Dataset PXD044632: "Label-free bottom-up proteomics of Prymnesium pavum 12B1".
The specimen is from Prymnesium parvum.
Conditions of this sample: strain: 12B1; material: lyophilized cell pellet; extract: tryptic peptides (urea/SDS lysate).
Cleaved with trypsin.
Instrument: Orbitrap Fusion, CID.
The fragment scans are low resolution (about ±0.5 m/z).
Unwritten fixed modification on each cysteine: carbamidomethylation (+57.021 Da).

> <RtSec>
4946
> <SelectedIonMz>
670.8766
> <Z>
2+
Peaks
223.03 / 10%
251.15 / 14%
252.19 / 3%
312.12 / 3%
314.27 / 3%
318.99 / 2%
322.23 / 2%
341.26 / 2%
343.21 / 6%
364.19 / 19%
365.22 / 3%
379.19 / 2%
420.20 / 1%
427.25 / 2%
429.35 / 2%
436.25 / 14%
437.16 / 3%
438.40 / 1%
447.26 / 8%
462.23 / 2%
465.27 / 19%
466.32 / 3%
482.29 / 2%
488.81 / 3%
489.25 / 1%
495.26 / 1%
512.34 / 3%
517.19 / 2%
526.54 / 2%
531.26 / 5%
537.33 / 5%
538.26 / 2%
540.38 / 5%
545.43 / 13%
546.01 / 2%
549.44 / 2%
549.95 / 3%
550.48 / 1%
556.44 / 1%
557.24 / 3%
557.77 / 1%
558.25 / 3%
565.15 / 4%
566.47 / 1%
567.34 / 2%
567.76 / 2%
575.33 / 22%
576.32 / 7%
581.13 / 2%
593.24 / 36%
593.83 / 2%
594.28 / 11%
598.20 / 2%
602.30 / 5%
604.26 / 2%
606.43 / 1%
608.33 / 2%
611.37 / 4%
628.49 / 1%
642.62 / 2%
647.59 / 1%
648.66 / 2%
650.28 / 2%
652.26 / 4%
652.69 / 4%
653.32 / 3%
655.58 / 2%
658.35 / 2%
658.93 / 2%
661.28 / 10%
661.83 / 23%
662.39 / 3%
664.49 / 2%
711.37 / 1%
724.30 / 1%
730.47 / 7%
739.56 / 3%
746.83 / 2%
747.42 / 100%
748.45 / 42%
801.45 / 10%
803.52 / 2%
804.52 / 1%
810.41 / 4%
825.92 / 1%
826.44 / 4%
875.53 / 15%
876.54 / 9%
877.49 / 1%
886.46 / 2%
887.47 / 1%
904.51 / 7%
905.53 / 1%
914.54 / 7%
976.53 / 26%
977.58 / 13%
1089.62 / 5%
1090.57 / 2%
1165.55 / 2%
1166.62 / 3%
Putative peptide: LEALLAQANLER (near certain, 99%)
Molecular formula: C58H101N17O19
Share of listed intensity explained: 20%
Bond coverage: 8 of 11
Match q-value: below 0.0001
Protein match: Suppressor of forked domain-containing protein (AB1Y20_002334, A0AB34JAS5)
Residues: 343-354
Observed mass: 1339.739 Da
Fragment assignments: 314.27 b3, 427.25 b4, 512.34 a5, 531.26 y4, 540.38 b5, 549.95 y10(2+), 593.24 b6-18, 602.30 y5, 611.37 b6, 661.83 parent-18(2+), 730.47 y6, 739.56 b7, 801.45 y7, 810.41 b8, 914.54 y8, 1166.62 b11